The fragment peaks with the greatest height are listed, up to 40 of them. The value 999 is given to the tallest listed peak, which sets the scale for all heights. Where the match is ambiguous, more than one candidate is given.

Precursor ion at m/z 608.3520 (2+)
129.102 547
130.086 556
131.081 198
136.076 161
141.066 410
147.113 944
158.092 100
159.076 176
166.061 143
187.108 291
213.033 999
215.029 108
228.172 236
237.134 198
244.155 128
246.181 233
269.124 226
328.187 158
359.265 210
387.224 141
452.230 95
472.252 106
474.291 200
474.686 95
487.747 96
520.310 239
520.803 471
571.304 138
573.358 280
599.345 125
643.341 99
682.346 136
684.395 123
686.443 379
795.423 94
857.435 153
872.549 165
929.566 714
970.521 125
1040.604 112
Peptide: GTQGK[+58.0055]IVDLVK [fair, 75%]
Ions assigned: [(129.102, "y1-H2O"), (130.086, "y1-NH3"), (131.081, "a2"), (141.066, "b2-H2O"), (147.113, "y1"), (159.076, "b2"), (228.172, "y2-H2O"), (246.181, "y2"), (269.124, "b3-H2O"), (328.187, "int. IVD"), (359.265, "y3"), (474.291, "y4"), (520.310, "y9-H2O²⁺"), (520.803, "y9-NH3²⁺"), (573.358, "y5"), (599.345, "prec-H2O²⁺"), (643.341, "b6"), (686.443, "y6"), (857.435, "b8"), (872.549, "y7"), (929.566, "y8"), (970.521, "b9"), (1040.604, "y9-NH3")]

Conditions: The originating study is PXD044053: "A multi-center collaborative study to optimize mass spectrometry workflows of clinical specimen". Species sampled: Homo sapiens. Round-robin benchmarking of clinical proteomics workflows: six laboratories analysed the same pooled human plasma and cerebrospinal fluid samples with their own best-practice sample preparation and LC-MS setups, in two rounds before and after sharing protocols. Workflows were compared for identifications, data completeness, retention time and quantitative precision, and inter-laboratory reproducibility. For digestion, trypsin was used. Fragmentation was carried out by HCD.